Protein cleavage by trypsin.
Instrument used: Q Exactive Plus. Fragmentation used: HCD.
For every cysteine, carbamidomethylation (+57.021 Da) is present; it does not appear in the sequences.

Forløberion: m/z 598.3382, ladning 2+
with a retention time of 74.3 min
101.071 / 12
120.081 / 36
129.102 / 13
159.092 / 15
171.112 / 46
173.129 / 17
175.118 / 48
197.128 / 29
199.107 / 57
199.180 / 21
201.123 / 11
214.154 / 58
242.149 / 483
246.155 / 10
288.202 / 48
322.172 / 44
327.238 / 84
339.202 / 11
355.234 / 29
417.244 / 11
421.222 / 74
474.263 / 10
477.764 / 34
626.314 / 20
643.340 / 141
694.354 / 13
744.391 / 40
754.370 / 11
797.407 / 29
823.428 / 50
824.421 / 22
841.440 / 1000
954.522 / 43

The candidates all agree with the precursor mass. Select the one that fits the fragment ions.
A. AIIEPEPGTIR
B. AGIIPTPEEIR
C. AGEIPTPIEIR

B (AGIIPTPEEIR). b and y ions matched: 2 for A, 12 for B and 3 for C.

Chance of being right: 99%
Interpreted peaks: 175.118 is y(1), 288.202 is y(2), 417.244 is y(3), 643.340 is y(5), 322.172 is y(5)^2, 744.391 is y(6), 841.440 is y(7), 421.222 is y(7)^2, 954.522 is y(8), 477.764 is y(8)^2, 242.149 is b(3), 355.234 is b(4), 626.314 is y(5)-NH3, 823.428 is y(7)-H2O, 101.071 is a(2), 214.154 is a(3), 327.238 is a(4), 171.112 is GI internal, 199.107 is PT internal